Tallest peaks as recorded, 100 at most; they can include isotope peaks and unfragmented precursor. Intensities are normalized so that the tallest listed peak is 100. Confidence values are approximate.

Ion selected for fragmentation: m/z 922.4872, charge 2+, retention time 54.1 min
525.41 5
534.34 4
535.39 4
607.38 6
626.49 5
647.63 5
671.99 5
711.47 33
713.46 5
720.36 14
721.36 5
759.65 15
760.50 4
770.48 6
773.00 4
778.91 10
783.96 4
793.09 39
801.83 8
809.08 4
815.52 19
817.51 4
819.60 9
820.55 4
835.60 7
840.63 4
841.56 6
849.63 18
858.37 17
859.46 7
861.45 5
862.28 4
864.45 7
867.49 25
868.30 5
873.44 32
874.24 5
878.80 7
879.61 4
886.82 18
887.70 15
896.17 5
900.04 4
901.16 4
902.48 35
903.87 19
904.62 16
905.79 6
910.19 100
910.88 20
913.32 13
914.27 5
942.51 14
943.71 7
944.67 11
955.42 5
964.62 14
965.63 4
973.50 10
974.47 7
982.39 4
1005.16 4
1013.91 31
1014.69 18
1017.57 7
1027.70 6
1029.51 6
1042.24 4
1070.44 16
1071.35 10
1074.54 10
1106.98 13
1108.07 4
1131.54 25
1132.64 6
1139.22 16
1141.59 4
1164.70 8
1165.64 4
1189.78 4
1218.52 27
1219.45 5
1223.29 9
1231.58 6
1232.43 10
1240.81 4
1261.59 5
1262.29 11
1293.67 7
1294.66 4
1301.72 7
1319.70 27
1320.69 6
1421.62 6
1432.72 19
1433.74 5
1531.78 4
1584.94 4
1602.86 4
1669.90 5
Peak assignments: y8 at 815.52, y9 +S at 902.48, y10 +D at 1017.57, y11 +G at 1074.54, y12 +G at 1131.54, y13 +S at 1218.52, y14 +T at 1319.70, y15 +L at 1432.72, y16 +V at 1531.78, y17 +A at 1602.86, b5 at 525.41, b6 +T at 626.49, b7 +S at 713.46, b8 +G at 770.48, b10 +GD at 942.51, b11 +S at 1029.51, b18 at 1669.90, y17-H2O^2+ at 793.09, y18-H2O^2+ at 849.63, precursor-H2O^2+ at 913.32, y12 M+1 at 1132.64, y13 M+1 at 1219.45, y14 M+1 at 1320.69, y15 M+1 at 1433.74
Candidate sequences: {"KIAVLTSGGDSPGMNAAVR": 0.99}
Monoisotopic mass: 1842.9622 Da
Matched intensity: 29%
Bond coverage: 11 of 18
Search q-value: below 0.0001
Source protein: ATP-dependent 6-phosphofructokinase (pfkA, A6QHN3)
Residues: 3-21
Taxon: Staphylococcus aureus
Measured neutral mass: 1842.960 Da

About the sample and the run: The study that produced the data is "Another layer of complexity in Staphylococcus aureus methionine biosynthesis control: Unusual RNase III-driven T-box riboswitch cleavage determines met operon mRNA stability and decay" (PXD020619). Sampled organism(s): Staphylococcus aureus subsp. aureus str. Newman. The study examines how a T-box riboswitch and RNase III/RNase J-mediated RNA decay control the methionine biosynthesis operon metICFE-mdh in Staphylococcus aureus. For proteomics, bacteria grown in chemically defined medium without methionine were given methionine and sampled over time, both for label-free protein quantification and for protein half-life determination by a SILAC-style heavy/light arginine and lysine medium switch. The sample: strain: Newman; material: cells; medium: chemically defined medium without methionine; treatment: methionine addition after methionine deprivation; dose: 10 mM methionine; time: 240 min after methionine addition; method: Orbitrap Elite, label-free. Peptides were generated by digestion with trypsin. Fragmentation mode: CID. Expect fragment mass errors of up to 0.5 m/z.